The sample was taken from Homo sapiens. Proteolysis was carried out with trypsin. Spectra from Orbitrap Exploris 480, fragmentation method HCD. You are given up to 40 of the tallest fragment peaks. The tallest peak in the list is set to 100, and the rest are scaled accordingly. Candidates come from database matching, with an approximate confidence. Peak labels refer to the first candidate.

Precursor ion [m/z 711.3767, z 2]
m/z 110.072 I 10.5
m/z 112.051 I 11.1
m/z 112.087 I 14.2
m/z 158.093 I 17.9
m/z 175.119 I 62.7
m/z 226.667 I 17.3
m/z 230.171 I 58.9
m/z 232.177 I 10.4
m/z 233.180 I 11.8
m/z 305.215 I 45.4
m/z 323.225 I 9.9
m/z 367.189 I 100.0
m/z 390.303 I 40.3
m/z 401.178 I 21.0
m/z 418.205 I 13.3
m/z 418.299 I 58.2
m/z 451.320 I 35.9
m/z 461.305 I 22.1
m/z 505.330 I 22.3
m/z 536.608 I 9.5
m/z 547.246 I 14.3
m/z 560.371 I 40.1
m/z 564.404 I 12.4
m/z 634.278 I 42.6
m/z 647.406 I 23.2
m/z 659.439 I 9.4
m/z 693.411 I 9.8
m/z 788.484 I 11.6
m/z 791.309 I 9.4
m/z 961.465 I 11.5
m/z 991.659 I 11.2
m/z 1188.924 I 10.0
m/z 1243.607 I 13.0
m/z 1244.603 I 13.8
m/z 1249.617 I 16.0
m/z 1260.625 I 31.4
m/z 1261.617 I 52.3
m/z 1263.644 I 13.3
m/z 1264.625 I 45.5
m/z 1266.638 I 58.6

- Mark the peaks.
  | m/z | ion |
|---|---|
| 175.12 | y1+ |
| 418.21 | y3+ |
| 547.25 | y4+ |
| 634.28 | y5+ |
| 961.47 | y8+ |
| 461.31 | b2+ |
| 560.37 | b3+ |
| 659.44 | b4+ |
| 788.48 | b5+ |
| 158.09 | y1-NH3+ |
| 401.18 | y3-NH3+ |
| 112.09 | immonium R-NH3 |
| 305.22 | cleaved tag |

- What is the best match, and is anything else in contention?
  (tmtpro)-GVVVESENER
Confidence in the match: very strong, 99%

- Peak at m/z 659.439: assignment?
  m/z: 659.439 | Ion: b4+ | Description: the first 4 residues (GVVV), charge 1+

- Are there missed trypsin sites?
  The peptide contains none.